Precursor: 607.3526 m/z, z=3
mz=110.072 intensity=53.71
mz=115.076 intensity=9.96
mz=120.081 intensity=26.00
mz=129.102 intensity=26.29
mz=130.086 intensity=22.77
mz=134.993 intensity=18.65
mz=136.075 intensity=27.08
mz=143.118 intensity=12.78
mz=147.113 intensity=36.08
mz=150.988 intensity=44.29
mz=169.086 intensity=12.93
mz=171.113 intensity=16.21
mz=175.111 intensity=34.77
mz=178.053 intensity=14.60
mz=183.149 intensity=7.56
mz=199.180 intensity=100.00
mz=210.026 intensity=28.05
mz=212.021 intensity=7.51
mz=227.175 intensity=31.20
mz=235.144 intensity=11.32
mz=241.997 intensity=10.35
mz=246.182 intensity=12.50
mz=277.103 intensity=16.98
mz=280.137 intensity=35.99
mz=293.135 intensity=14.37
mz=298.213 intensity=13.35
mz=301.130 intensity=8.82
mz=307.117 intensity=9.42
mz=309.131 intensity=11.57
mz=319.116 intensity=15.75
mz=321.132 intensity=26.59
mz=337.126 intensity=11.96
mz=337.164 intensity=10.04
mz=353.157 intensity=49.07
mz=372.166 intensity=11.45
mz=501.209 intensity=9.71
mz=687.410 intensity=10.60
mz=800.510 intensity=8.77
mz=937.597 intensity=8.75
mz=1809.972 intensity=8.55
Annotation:
110.07: immonium H
129.10: y1-H2O
130.09: y1-NH3
136.08: immonium Y
147.11: y1
199.18: a2
227.18: b2
246.18: y2
298.21: b3
372.17: internal-AYH
501.21: internal-AYHE
937.60: y9
Possible peptides:
1. LIAYHEVGHAIVGTLVK | 0.90
PTMs: none | Chemical formula: C85H138N22O22 | Calculated monoisotopic mass: 1819.0356 Da | Matched intensity: 42% | Backbone bonds with an ion: 5 of 16 | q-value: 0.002 | Organism: Synechococcus elongatus | Measured neutral mass: 1819.036 Da

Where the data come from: This one is from Synechococcus elongatus PCC 7942 = FACHB-805. Sample conditions: strain: PCC 7942; material: cells; genotype: sucrose export strain (CscB-SPS); extract: streptavidin-enriched biotinylated proteins; comparison: RpaA-APEX2 bait versus parent strain without fusion. Digestion enzyme: trypsin. Recorded on Q Exactive. Fragment m/z values are singly charged equivalents where a charge could be assigned, and as recorded otherwise.